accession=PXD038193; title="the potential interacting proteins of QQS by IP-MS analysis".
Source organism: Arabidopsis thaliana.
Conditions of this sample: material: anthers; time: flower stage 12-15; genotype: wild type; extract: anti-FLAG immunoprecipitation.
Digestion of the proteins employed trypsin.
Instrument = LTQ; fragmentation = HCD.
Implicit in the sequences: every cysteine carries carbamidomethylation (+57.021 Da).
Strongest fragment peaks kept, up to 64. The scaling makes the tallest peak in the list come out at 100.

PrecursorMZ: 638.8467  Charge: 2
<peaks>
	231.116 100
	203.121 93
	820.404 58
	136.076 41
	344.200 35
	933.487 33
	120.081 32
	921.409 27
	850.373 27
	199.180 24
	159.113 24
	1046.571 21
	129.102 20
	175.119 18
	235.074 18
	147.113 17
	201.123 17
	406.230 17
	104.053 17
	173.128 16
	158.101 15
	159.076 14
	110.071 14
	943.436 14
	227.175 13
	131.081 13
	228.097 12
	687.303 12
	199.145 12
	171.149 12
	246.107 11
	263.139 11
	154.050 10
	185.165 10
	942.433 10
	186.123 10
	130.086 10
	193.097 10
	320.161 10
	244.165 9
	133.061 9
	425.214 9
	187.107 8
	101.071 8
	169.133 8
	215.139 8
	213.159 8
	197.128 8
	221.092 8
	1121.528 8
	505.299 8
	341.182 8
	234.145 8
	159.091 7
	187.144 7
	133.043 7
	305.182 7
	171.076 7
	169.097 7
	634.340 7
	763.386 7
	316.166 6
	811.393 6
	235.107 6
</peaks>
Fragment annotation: immonium M 104.053, y1-H2O 129.102, y1-NH3 130.086, int AS-CO 131.081, y1 147.113, int AS 159.076, int VT-CO 173.128, int VI-CO 185.165, int IL-CO 199.180, int VT 201.123, a2 203.121, int VI 213.159, int IL 227.175, b2 231.116, y2 234.145, y3 305.182, b3 344.200, y4 406.230, y5 505.299, y6 634.340, y7 763.386, y8 820.404, y9 933.487, y10 1046.571
Suggested sequence: MVILGEEVTASK 99%
Modified residues: none | Formula: C55H97N13O19S | Calculated mass: 1275.6744 Da | Mass error: +3.5 ppm | Explained intensity: 54% | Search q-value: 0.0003 | Peptide ends: one end was not made by the enzyme | Order not shown by the fragments: M1-V2